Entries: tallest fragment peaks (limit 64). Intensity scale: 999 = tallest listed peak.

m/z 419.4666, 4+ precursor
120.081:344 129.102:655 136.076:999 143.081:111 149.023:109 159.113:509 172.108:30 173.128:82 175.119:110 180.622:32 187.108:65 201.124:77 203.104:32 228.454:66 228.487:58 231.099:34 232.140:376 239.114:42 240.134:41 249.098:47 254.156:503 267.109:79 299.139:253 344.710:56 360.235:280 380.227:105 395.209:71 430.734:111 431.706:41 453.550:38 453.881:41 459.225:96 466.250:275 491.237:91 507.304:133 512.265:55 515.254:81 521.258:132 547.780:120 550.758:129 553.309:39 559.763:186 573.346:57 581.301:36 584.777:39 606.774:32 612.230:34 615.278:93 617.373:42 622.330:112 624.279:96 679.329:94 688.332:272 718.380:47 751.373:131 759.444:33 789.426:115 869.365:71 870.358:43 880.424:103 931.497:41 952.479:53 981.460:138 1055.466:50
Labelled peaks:
m/z 175.119: y1 +R
m/z 232.140: y2 +G
m/z 360.235: y3 +K
m/z 180.622: y3^2+
m/z 507.304: y4 +F
m/z 254.156: y4^2+
m/z 622.330: y5 +D
m/z 751.373: y6 +E
m/z 880.424: y7 +E
m/z 981.460: y8 +T
m/z 491.237: y8^2+
m/z 559.763: y9^2+ +H
m/z 624.279: y10^2+ +E
m/z 688.332: y11^2+ +K
m/z 459.225: y11^3+
m/z 521.258: y13^3+ +SV
m/z 201.124: b2 +LS
m/z 584.777: b10^2+
m/z 172.108: y3-NH3^2+
m/z 431.706: y7-H2O^2+
m/z 550.758: y9-H2O^2+
m/z 615.278: y10-H2O^2+
m/z 679.329: y11-H2O^2+
m/z 173.128: a2
m/z 159.113: int(SV-CO)
m/z 187.108: int(SV)
m/z 203.104: int(TE-CO)
m/z 231.099: int(TE)
m/z 239.114: int(HT)
m/z 249.098: int(EH-H2O)
m/z 267.109: int(EH)
m/z 120.081: immonium F
Candidate: LSVKEHTEEDFKGR, probability 99%
Theoretical neutral mass: 1673.8373 Da | Precursor mass error: -0.0 ppm | Intensity explained: 54% | Cleavages seen: 13 of 13 | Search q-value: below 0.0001 | Order not shown by the fragments: none

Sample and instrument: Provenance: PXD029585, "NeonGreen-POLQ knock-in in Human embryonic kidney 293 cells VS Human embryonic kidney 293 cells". The biological material was derived from Homo sapiens. Pull-down of endogenously NeonGreen-tagged DNA polymerase theta (Polθ) from nuclear extracts of HEK-293T knock-in cells to identify its binding partners, compared with the same beads incubated in extracts of untagged parental HEK cells. The study addresses how Polθ repairs DNA double-strand breaks in mitosis and interacts with homologous recombination proteins; three independent experiments were analysed. Conditions of this sample: strain: HEK-293T; material: nuclear extract; extract: mNeonGreen-Trap immunoprecipitation. Enzymatic digestion was performed using trypsin. Spectra were recorded on Orbitrap Exploris 480 using HCD fragmentation.